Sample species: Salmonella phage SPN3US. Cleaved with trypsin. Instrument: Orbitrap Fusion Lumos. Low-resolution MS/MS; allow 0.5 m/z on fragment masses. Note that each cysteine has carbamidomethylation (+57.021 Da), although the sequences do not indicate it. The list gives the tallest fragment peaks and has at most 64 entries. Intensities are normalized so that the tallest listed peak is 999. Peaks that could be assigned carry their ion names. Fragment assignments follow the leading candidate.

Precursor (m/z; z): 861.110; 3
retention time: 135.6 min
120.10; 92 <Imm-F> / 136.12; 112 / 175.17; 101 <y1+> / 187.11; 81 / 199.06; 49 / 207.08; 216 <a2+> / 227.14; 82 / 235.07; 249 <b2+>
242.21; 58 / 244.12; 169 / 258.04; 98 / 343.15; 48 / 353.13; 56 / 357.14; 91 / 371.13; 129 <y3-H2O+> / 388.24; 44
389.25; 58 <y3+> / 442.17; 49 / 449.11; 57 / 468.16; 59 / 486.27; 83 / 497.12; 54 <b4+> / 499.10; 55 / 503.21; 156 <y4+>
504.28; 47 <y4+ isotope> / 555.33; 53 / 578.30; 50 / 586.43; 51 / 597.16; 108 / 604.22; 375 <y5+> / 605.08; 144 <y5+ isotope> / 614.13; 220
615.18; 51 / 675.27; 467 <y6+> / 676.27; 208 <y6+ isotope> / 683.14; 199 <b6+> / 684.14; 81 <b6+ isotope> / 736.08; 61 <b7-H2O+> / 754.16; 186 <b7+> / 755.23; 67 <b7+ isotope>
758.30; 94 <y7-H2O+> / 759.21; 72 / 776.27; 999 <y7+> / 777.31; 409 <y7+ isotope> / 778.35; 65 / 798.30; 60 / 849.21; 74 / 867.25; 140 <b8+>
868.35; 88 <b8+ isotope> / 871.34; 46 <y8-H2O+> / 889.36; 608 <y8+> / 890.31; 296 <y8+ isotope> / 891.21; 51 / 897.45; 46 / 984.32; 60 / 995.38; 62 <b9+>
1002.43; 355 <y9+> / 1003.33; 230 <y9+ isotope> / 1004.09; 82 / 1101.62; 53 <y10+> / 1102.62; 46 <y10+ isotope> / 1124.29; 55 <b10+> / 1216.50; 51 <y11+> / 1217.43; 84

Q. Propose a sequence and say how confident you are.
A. AYFDGEAIQELQDVLITATNTLR
Probability: 0.99

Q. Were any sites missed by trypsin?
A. No missed cleavages.

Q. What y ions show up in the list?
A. y1, y3, y4, y5, y6, y7, y8, y9, y10 and y11.

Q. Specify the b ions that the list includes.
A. b2, b4, b6, b7, b8, b9 and b10.

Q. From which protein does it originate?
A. Uncharacterized protein (SPN3US_0249, G5DEZ2), residues 102 to 124.